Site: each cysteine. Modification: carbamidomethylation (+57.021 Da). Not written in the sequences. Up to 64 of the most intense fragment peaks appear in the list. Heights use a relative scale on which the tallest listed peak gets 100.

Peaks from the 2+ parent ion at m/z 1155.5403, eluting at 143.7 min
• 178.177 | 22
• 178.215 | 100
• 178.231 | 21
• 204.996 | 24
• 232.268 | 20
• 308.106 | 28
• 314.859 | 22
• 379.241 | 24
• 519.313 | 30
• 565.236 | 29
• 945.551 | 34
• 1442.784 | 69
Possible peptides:
* FCGDLDCPDWVLAEISTLAK (0.60)
Observed mass: 2309.066 Da
Assignments: y5 519.313, y9 945.551, y13 1442.784, b2 308.106

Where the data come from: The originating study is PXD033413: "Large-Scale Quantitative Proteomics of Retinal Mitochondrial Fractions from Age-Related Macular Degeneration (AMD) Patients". Material from Homo sapiens was analysed. Experimental condition: material: retinal pigment epithelium, organelle-enriched fraction; clinical group: early AMD (Minnesota Grading System stage 2). Digested with trypsin. Data were collected on Orbitrap Fusion Lumos.